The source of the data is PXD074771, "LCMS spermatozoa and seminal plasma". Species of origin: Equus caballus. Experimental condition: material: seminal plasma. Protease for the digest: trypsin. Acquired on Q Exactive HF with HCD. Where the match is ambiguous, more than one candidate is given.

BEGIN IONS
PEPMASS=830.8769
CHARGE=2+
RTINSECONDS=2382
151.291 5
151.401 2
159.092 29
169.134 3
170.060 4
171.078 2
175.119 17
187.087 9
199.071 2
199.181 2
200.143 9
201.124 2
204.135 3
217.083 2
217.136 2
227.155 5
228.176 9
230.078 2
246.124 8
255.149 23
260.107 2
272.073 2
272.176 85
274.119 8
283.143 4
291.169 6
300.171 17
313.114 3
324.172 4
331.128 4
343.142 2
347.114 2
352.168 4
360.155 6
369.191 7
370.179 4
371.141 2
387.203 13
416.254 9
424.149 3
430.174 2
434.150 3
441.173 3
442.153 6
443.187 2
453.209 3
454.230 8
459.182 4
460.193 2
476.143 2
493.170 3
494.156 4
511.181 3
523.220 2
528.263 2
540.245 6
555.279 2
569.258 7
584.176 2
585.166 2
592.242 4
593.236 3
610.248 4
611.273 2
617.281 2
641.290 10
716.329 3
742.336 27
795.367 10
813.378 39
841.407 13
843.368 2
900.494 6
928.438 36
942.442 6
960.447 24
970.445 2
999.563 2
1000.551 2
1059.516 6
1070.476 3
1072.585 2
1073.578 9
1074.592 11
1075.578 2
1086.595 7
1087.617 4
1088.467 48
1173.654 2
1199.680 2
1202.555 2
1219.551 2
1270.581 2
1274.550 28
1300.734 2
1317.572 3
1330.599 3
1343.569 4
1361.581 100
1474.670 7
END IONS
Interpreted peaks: 159.092 = immonium W; 175.119 = y1; 201.124 = int. IS; 246.124 = int. SW-28; 272.176 = a2; 274.119 = int. SW; 300.171 = b2; 369.191 = b3-18; 387.203 = b3; 434.150 = int. SWC(+57.02); 453.209 = y3; 523.220 = y4-17; 540.245 = y4; 641.290 = y5; 742.336 = y6; 841.407 = y7; 928.438 = y8; 1088.467 = y9; 1274.550 = y10; 1343.569 = y11-18; 1361.581 = y11; 1474.670 = y12
Match: WISWC(+57.02)SVTTSYDR
Chance of being right: 99%
PTMs: carbamidomethylation on C5; Molecular formula: C74H105N19O23S; Backbone bonds with an ion: 11 of 12; Organism: Equus caballus; Precursor neutral mass: 1659.739 Da; Stretches of unproven order: Y11-D12